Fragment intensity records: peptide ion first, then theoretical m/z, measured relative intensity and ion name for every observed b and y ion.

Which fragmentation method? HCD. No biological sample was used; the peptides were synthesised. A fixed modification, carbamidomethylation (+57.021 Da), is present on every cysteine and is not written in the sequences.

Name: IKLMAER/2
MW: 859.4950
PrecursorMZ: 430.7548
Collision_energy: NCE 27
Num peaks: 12
175.119 4 y1+
242.186 12 b2+
304.162 1 y2+
310.165 1 y5++
355.270 4 b3+
374.213 32 y6++
375.199 6 y3+
486.311 1 b4+
506.239 25 y4+
619.323 100 y5+
686.391 1 b6+
747.418 11 y6+

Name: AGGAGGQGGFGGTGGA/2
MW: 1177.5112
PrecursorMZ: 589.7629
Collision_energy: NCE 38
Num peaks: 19
129.066 31 b2+
147.076 97 y2+
186.087 100 b3+
204.098 51 y3+
257.124 28 b4+
305.146 16 y4+
314.146 22 b5+
362.167 8 y5+
371.167 18 b6+
419.188 13 y6+
499.226 14 b7+
556.247 4 b8+
566.257 4 y7+
613.269 15 b9+
623.278 2 y8+
680.300 3 y9+
760.337 9 b10+
817.359 3 b11+
874.380 5 b12+

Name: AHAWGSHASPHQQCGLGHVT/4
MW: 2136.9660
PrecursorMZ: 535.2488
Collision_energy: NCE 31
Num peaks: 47
110.071 100 imm. H
120.066 2 y1+
209.103 79 b2+
219.134 14 y2+
280.140 21 b3+
356.193 4 y3+
372.179 1 y7++
374.170 12 b7++
380.509 2 b11+++
409.688 6 b8++
413.214 5 y4+
423.195 8 b12+++
453.204 5 b9++
465.882 6 b13+++
466.220 8 b4+
500.237 3 y9++
501.731 4 b10++
510.241 13 y14+++
519.225 3 b14+++
523.241 4 b5+
538.232 19 b15+++
558.258 3 y16+++
568.767 4 y10++
570.260 15 b11++
575.927 4 b16+++
583.320 7 y6+
594.934 21 b17+++
610.273 14 b6+
620.285 6 y17+++
634.289 6 b12++
640.620 16 b18+++
643.964 16 y18+++
660.809 4 y12++
696.328 9 y13++
698.319 4 b13++
743.350 10 y7+
747.332 3 b7+
764.857 1 y14++
778.334 2 b14++
806.845 16 b15++
818.369 2 b8+
836.884 5 y16++
863.387 6 b16++
871.409 4 y8+
891.898 16 b17++
905.401 5 b9+
965.442 2 y18++

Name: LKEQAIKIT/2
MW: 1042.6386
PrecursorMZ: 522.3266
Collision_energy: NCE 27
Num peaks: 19
120.066 9 y1+
233.150 27 y2+
242.186 36 b2+
361.245 24 y3+
371.229 10 b3+
401.737 1 y7++
406.255 18 b7++
462.797 100 b8++
465.785 38 y8++
474.329 7 y4+
499.287 4 b4+
545.366 11 y5+
570.325 13 b5+
673.424 10 y6+
683.409 64 b6+
802.467 61 y7+
811.504 52 b7+
924.588 10 b8+
930.562 4 y8+